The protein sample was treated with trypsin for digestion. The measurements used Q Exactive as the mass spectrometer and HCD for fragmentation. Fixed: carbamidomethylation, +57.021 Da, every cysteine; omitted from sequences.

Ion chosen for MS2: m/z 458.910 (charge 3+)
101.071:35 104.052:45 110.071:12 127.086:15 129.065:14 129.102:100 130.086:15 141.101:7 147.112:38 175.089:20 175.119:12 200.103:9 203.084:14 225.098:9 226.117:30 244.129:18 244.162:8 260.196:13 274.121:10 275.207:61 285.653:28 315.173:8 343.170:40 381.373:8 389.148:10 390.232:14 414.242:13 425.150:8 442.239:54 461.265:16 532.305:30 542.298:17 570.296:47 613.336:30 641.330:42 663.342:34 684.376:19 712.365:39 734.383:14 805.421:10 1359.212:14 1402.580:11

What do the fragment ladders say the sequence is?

The precursor ion at m/z 458.910 carries charge 3+, so its neutral mass is 1373.708 Da.

y series, C-terminal end first, starting from the mass of water plus a proton (19.018):
y1 147.112: +128.094 = K
y2 275.207: +128.095 = K
y3 390.232: +115.025 = D
y4 461.265: +71.033 = A
y5 532.305: +71.040 = A
y6 663.342: +131.037 = M
y7 734.383: +71.041 = A
y8 805.421: +71.038 = A
From the final y ion to the whole peptide (MH+): 569.29 = a stretch of undetermined residues

b ions, from the N-terminus, starting at a proton (1.007):
b ion 343.170: +342.163 = possibly R + W (order not shown)
b ion 442.239: +99.069 = V
b ion 570.296: +128.057 = Q
b ion 641.330: +71.034 = A
b ion 712.365: +71.035 = A

That gives (342.163 Da)VQAAMAADKK; these steps do not settle the rest.

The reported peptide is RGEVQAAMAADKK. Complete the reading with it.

342.163: RGE, 342.165 by calculation
The peptide's calculated mass is 1373.709 Da.

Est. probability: 99%
Assignments: 129.102 y1-H2O, 275.207 y2, 442.239 b4, 570.296 b5, 104.052 immonium M, 641.330 b6, 343.170 b3, 712.365 b7, 147.112 y1, 101.071 immonium Q, 663.342 y6, 532.305 y5, 613.336 a6, 285.653 b5++, 175.089 internal AM-CO, 684.376 a7, 244.129 internal DK, 542.298 a5, 461.265 y4, 130.086 y1-NH3, 203.084 internal AM, 390.232 y3, 734.383 y7, 414.242 a4, 805.421 y8, 389.148 internal MAAD, 274.121 internal AAM, 200.103 internal QA, 315.173 a3